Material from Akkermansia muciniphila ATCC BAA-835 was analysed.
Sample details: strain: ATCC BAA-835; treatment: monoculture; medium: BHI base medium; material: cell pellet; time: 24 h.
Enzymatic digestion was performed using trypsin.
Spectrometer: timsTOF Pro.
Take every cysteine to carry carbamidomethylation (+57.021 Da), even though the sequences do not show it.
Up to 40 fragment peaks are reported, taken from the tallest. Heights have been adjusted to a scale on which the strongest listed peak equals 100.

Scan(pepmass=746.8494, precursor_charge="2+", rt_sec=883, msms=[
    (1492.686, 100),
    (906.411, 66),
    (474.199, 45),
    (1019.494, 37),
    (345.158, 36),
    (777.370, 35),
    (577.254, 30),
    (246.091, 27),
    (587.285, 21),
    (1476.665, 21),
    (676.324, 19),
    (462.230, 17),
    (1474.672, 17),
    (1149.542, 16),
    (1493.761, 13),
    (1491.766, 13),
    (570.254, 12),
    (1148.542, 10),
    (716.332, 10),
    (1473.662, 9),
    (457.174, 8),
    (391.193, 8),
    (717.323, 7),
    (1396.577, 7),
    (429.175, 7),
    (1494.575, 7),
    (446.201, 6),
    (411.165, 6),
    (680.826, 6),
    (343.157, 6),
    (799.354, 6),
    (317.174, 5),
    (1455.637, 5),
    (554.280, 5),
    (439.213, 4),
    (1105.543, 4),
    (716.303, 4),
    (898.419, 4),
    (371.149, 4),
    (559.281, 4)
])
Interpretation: MNVEIETVDASER
Estimated probability: 99%
Other contenders: -
Elemental formula: C60H101N17O25S
Monoisotopic mass: 1491.6875 Da
Cleavages seen: 9 of 12
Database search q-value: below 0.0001
Order not fixed by the main ion series: M1-N2, S11-R13
Peak identities:
b2 246.091
b3 345.158
y3 391.193
b4-NH3 457.174
y4 462.230
b4 474.199
b5-NH3 570.254
y5 577.254
b5 587.285
y6 676.324
b6 716.332
y7 777.370
b7-H2O 799.354
b8-H2O 898.419
y8 906.411
y9 1019.494
y10 1148.542
prec 1492.686